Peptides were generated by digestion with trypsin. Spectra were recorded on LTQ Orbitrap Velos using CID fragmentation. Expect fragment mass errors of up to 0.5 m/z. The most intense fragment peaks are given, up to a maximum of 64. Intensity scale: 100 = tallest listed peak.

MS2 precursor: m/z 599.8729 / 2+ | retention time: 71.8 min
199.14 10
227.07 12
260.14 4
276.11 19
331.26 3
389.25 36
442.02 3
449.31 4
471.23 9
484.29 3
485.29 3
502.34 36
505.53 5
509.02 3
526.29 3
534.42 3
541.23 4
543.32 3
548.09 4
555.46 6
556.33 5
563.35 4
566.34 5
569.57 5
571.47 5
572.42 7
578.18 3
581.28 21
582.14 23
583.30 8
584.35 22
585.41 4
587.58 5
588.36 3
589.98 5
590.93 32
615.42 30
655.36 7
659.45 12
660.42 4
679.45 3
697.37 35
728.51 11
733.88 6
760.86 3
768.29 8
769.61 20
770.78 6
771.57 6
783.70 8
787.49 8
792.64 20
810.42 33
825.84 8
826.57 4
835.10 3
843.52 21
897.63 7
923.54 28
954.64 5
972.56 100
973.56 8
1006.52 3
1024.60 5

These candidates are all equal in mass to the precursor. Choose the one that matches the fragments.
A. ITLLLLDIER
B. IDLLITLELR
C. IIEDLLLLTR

C, i.e. IIEDLLLLTR. Matching b and y ions: 2 for A, 2 for B and 15 for C.

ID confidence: 0.99
Fragment matches: 276.11 [y2], 389.25 [y3], 502.34 [y4], 615.42 [y5], 728.51 [y6], 843.52 [y7], 972.56 [y8], 543.32 [y9²⁺], 227.07 [b2], 471.23 [b4], 584.35 [b5], 697.37 [b6], 810.42 [b7], 923.54 [b8], 1024.60 [b9], 484.29 [y4-H2O], 826.57 [y7-NH3], 954.64 [y8-H2O], 566.34 [b5-H2O], 679.45 [b6-H2O], 1006.52 [b9-H2O], 199.14 [a2], 590.93 [parent-H2O²⁺], 585.41 [b5 iso1], 973.56 [y8 iso1]